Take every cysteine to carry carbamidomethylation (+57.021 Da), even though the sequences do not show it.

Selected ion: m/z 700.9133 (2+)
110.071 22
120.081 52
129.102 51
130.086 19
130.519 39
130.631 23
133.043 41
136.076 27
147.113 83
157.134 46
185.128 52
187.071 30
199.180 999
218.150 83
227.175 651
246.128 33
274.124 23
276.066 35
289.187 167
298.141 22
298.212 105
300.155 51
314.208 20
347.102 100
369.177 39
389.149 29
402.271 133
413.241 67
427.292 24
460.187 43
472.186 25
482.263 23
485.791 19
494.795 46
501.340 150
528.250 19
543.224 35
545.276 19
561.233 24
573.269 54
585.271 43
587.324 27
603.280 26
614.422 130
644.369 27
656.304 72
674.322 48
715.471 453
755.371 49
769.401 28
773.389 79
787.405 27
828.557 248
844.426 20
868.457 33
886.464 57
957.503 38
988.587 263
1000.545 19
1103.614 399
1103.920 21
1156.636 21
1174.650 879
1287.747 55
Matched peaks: 147.113 [y1 +K], 218.150 [y2 +A], 289.187 [y3 +A], 402.271 [y4 +I], 501.340 [y5 +V], 614.422 [y6 +I], 715.471 [y7 +T], 828.557 [y8 +L], 988.587 [y9 +C], 494.795 [y9(2+)], 1103.614 [y10 +D], 1174.650 [y11 +A], 644.369 [y12(2+) +L], 227.175 [b2 +LL], 298.212 [b3 +A], 413.241 [b4 +D], 573.269 [b5 +C], 787.405 [b7 +LT], 129.102 [y1-18], 130.086 [y1-17], 485.791 [y9-18(2+)], 1156.636 [y11-18], 199.180 [a2], 545.276 [a5], 157.134 [internal LA-28], 185.128 [internal LA], 187.071 [internal AD], 246.128 [internal CL-28], 274.124 [internal CL], 276.066 [internal DC], 300.155 [internal LAD], 314.208 [internal TIV], 347.102 [internal ADC], 389.149 [internal DCL], 427.292 [internal LTIV], 460.187 [internal LADC], 133.043 [immonium C(cam)]
Top hit: LLADCLTIVIAAK
Posterior probability: 99%
Mods: only the fixed ones
Formula: C63H113N15O18S
Protein match: Beta-type globin (SMAX5B_020227, A0A2U9CN82)
Measured neutral mass: 1399.812 Da
Order not fixed by the main ion series: none

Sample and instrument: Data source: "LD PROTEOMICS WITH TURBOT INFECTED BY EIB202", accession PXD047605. Derived from Scophthalmus maximus. Sample conditions: material: liver lipid droplets; time: 48 hours post-injection; treatment: PBS injection (control). The sample was digested using trypsin. Fragmentation: HCD; instrument: Q Exactive HF.